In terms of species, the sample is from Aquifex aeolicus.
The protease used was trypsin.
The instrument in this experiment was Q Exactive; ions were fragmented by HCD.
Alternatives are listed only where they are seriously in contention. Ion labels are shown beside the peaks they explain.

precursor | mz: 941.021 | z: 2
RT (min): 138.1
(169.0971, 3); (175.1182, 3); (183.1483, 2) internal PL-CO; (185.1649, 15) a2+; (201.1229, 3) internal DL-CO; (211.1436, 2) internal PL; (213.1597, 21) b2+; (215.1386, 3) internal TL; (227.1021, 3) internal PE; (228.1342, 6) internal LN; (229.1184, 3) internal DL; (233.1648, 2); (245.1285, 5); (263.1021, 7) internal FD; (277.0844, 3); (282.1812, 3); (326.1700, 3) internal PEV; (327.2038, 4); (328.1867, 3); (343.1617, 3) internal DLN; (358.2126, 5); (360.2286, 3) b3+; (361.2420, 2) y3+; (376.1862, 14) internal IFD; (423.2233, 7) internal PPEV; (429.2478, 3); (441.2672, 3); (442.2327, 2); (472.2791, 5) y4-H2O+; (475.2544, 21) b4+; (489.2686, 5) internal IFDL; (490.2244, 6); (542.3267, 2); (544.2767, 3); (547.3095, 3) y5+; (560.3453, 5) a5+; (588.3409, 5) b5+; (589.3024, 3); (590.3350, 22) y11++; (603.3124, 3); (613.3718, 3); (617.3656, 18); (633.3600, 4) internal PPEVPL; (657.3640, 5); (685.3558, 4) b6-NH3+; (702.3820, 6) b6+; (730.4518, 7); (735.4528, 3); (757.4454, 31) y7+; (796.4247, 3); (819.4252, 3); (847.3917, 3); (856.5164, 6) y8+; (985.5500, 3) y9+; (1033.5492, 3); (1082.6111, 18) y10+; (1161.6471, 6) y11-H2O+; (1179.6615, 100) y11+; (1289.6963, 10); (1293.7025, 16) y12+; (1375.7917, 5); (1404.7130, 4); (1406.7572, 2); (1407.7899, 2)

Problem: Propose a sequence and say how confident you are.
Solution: VIFDLNPPEVPLGETLK - 0.99

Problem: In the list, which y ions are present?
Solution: y3, y5, y7, y8, y9, y10, y11 and y12.

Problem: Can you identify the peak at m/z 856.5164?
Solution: mz=856.5164; ion=y8+; description=the last 8 residues (VPLGETLK), charge 1+

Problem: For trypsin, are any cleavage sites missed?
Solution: Missed sites: 0.